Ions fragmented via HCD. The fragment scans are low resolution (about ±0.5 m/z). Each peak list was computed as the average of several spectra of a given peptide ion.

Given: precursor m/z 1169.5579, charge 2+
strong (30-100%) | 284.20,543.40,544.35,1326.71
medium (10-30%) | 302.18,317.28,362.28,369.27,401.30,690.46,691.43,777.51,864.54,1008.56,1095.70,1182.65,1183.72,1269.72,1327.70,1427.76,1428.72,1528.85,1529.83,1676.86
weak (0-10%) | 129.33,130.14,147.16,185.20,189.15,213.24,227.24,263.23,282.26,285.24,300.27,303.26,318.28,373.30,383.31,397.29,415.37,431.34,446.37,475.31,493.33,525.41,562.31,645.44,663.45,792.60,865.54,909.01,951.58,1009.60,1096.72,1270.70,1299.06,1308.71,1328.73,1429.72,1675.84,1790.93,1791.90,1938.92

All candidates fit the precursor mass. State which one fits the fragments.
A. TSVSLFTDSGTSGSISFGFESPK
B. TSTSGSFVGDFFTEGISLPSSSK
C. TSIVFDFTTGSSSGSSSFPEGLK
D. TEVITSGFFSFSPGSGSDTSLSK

C: TSIVFDFTTGSSSGSSSFPEGLK.

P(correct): 99%
Annotation: 543.40 = y5, 284.20 = b3-H2O, 1326.71 = y14, 544.35 = y5 M+1, 302.18 = b3, 1427.76 = y15, 1182.65 = y12, 1528.85 = y16, 1327.70 = y14 M+1, 1428.72 = y15 M+1, 1008.56 = y10, 1095.70 = y11, 1269.72 = y13, 1529.83 = y16 M+1, 690.46 = y6, 777.51 = y7, 317.28 = y3, 401.30 = b4, 864.54 = y8, 1183.72 = y12 M+1, 1676.86 = y17 M+1, 1096.72 = y11 M+1, 1675.84 = y17, 189.15 = b2, 1270.70 = y13 M+1, 951.58 = y9, 373.30 = a4, 1009.60 = y10 M+1, 147.16 = y1, 865.54 = y8 M+1, 300.27 = y3-NH3, 1308.71 = y14-H2O, 1790.93 = y18, 383.31 = b4-H2O, 446.37 = y4, 645.44 = b6-H2O, 792.60 = b7-H2O, 663.45 = b6, 525.41 = y5-H2O